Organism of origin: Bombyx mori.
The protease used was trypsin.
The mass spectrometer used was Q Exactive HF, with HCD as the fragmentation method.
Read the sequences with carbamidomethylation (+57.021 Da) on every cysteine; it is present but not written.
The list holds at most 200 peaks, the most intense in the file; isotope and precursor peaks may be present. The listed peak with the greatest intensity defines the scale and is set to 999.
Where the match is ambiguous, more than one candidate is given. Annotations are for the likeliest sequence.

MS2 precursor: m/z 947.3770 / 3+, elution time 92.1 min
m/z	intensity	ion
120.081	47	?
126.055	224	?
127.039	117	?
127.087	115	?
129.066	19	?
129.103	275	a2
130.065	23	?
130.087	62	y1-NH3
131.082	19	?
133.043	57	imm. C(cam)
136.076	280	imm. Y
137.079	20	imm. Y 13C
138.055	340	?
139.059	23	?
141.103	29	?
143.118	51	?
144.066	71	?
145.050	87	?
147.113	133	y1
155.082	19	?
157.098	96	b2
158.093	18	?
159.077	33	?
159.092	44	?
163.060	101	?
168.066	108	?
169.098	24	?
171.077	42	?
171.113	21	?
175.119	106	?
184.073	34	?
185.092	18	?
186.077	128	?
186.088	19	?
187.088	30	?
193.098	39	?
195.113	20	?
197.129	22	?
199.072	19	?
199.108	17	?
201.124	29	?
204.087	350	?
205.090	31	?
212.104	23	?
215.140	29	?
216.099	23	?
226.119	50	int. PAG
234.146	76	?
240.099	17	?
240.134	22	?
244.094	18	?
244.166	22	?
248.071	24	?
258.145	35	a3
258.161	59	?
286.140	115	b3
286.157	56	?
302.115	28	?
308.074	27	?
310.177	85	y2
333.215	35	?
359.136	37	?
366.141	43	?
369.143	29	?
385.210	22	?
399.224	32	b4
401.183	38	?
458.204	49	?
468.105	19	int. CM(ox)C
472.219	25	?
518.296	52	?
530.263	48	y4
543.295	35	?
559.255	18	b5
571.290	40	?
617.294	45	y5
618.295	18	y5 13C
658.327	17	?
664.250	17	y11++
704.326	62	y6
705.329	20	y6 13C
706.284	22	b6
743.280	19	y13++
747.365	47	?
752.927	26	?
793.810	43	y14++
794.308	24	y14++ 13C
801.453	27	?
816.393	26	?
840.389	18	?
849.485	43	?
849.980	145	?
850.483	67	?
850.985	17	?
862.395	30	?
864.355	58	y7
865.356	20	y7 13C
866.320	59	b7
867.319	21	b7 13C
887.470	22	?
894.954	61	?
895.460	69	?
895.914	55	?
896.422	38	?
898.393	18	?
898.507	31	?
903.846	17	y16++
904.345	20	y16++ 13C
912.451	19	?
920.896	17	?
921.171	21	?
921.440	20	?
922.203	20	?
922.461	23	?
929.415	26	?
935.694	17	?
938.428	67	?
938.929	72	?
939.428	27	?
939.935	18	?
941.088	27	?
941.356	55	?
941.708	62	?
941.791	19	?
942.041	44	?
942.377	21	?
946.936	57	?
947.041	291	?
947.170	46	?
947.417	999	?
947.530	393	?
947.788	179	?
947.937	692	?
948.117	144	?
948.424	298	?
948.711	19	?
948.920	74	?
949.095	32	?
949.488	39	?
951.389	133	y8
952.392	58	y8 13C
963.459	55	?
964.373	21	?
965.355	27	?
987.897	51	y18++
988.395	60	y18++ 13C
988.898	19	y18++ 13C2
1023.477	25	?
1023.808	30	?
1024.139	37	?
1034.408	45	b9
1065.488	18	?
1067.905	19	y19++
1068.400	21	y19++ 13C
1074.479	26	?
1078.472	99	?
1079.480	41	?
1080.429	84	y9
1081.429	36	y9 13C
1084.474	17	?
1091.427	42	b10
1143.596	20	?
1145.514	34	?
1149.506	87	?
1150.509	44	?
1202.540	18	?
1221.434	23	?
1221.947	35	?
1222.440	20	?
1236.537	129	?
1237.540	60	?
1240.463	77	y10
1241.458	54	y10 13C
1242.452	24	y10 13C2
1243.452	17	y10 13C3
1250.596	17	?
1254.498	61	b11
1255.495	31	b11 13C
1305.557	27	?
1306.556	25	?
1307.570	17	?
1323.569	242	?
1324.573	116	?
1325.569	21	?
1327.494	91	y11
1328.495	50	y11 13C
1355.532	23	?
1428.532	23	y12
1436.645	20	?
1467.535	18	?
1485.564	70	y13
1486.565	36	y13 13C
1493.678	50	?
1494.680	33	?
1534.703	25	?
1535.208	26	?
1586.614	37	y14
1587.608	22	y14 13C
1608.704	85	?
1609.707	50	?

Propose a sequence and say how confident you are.
GVEICM(ox)CPAGYTGTSCESCSSGYYK - firm, 99%
Apparently also in the isolation window: VWDGLSSADTDNDGQVSK, charge 2, m/z 947.43; its peaks: 234.146 (y2); 286.157 (b2); 333.215 (y3); 401.183 (b3); 458.204 (b4); 518.296 (y5); 571.290 (b5); 747.365 (y7); 816.393 (b8); 862.395 (y8); 1078.472 (y10); 1149.506 (y11); 1236.537 (y12); 1323.569 (y13); 1436.645 (y14); 1493.678 (y15); 1608.704 (y16)